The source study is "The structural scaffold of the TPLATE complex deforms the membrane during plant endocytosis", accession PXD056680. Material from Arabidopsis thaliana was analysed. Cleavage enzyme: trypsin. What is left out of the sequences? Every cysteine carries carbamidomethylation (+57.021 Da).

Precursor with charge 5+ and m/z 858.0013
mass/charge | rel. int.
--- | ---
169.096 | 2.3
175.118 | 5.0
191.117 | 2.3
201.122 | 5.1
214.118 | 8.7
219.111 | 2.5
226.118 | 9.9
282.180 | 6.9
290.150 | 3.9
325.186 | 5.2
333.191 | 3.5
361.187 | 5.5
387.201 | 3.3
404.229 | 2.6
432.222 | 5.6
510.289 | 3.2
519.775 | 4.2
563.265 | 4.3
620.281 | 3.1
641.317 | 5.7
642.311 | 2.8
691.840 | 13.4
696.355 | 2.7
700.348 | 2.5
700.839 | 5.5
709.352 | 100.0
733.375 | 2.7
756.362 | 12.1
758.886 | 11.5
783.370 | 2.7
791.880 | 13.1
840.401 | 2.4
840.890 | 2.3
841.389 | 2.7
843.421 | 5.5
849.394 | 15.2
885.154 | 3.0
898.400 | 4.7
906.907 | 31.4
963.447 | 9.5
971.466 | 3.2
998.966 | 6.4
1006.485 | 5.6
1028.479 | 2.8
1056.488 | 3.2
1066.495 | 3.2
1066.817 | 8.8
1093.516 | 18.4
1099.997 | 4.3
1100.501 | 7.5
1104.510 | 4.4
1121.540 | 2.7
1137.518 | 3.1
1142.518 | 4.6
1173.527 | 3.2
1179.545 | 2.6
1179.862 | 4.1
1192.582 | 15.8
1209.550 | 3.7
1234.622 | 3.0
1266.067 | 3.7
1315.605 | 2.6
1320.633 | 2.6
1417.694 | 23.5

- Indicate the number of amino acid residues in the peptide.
  Peptide length = 40 residues.

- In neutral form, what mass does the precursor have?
  4284.970 Da, obtained as 5 × (m/z − 1.00728).

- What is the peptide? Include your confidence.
  AAAFAMGLQDIDESVHVNAFSDALDDAETNESSHPEGIRR
Confidence: very high
Lower-ranked matches: -

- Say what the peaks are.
  - y1, 175.12
- b3, 214.12
- int(AAF), 290.15
- a4, 333.19
- b4, 361.19
- a5, 404.23
- b5, 432.22
- y9++, 519.78
- b6, 563.27
- b7, 620.28
- y11++, 641.32
- y12++, 691.84
- b8, 733.38
- y13++, 756.36
- y14-NH3++, 783.37
- y14++, 791.88
- b9-H2O, 843.42
- y15++, 849.39
- y16-NH3++, 898.40
- y16++, 906.91
- y17++, 963.45
- y18++, 998.97
- y19++, 1056.49
- y20++, 1100.00
- y20++ isotope, 1100.50
- y31+++, 1142.52
- y21++, 1173.53
- y23++, 1266.07
- y24++, 1315.61

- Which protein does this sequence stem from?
  SH3 domain-containing protein (TASH3, F4IL68), residues 501 to 540 (shared; other genes: 5).

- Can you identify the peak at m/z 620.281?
  The ion b7 gives the peak at m/z 620.281; it corresponds to the first 7 residues (AAAFAMG), charge 1+.

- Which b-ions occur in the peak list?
  b3, b4, b5, b6, b7 and b8.